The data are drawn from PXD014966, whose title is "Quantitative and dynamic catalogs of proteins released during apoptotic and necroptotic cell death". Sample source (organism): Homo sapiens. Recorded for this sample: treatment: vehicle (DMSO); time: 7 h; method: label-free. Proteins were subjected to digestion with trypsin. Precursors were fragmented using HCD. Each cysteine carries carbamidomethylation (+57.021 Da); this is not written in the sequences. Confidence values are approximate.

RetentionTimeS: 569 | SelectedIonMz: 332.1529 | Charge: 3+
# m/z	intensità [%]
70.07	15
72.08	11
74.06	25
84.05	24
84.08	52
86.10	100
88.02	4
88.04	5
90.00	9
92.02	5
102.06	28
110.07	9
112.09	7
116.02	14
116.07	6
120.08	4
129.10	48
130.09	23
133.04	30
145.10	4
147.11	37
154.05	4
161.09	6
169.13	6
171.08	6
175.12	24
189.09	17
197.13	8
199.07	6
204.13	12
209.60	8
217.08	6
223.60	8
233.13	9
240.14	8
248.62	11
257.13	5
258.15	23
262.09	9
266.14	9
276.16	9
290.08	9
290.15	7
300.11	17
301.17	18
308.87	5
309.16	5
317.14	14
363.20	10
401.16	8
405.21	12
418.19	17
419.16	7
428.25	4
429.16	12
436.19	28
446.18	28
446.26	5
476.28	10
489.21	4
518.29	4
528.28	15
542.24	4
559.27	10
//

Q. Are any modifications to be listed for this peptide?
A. Negative.

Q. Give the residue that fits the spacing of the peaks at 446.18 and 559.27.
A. gap=113.09; residue=leucine or isoleucine (L/I); residue mass=113.08

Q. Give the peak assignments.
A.
74.06  y1^2+
84.05  imm(E-H2O)
84.08  imm(K-NH3)
86.10  imm(L/I)
102.06  imm(E)
112.09  imm(R-NH3)
129.10  y1-H2O
130.09  y1-NH3
133.04  a1
147.11  y1
223.60  b3^2+
258.15  y2-H2O
262.09  internal CE-CO
276.16  y2
290.08  internal CE
300.11  b2-NH3
317.14  b2
418.19  a3
429.16  b3-NH3
436.19  y3
446.18  b3
542.24  b4-NH3
559.27  b4

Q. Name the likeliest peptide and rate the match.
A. {"CRELCEK": 0.99}

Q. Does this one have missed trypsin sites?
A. 1 left uncut: after R2.

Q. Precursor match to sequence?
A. Theoretical m/z 332.1530; mass error -0.3 ppm.

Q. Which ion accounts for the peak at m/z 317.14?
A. m/z 317.14 is assigned as b2, that is, the first 2 residues (CR), charge 1+.